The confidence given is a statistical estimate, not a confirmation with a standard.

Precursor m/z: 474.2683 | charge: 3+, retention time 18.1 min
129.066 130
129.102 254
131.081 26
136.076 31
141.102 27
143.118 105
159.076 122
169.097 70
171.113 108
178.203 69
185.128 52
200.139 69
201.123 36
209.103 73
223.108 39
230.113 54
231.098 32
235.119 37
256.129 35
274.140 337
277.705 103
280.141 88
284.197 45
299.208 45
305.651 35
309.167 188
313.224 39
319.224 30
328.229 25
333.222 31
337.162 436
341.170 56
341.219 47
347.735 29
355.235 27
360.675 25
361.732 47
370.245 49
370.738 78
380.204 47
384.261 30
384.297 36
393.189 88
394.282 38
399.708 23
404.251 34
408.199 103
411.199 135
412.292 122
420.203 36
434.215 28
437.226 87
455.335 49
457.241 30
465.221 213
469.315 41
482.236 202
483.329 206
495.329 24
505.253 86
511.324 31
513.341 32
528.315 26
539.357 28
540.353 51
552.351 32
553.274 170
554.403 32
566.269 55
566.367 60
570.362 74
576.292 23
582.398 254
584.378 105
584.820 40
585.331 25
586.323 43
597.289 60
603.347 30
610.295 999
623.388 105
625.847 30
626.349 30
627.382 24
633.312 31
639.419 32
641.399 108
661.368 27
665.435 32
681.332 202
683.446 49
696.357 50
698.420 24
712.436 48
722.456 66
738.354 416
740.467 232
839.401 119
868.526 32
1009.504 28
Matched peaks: y(7)+ (610.30) | GAAH internal (337.16) | y(9)+ (738.35) | y(3)+ (274.14) | b(6)+ (582.40) | b(8)+ (740.47) | b(5)+ (483.33) | y(5)+ (482.24) | y(8)+ (681.33) | y(6)+ (553.27) | y(4)+ (411.20) | GA internal (129.07) | b(4)+ (412.29) | y(2)-H2O+ (159.08) | y(10)+ (839.40) | b(2)+ (171.11) | a(2)+ (143.12) | AAH internal (280.14) | y(4)-H2O+ (393.19) | y(12)++ (505.25) | b(8)++ (370.74) | AH internal (209.10) | PA internal (169.10) | AK internal (200.14) | b(8)-H2O+ (722.46) | y(8)++ (341.17) | TGA internal (230.11) | LA internal (185.13) | b(7)+ (683.45) | a(5)+ (455.34) | b(8)-H2O++ (361.73) | LAV internal (284.20) | b(3)+ (299.21) | AKL internal (313.22) | b(4)-H2O+ (394.28) | HP internal (235.12) | VT internal (201.12) | y(10)++ (420.20) | a(4)+ (384.30) | y(3)-H2O+ (256.13) | y(7)++ (305.65) | a(6)+ (554.40) | b(7)-H2O+ (665.44) | b(10)+ (868.53) | b(7)-H2O++ (333.22) | AKLA internal (384.26) | y(14)++ 13C (626.35) | y(14)++ (625.85) | y(12)+ (1009.50) | b(3)-H2O++ (141.10) | y(15)++ (661.37) | y(9)-H2O++ (360.68)
Best hit: VAKLAVTGAGAAHPAS
Estimated confidence: secure
Theoretical neutral mass: 1419.7834 Da; Error: -0.2 ppm; Share of listed intensity explained: 69%; Protein: Uncharacterized protein (LOC112273141, A0A2K1IVQ6); Organism: Physcomitrium patens; Order taken from the database: P14-S16

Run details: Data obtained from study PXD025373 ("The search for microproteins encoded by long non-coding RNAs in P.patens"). Derived from Physcomitrium patens. Sample details: material: gametophore; extract: endogenous peptides. The workflow contained no protease digestion step. Which instrument and fragmentation? Q Exactive HF and HCD.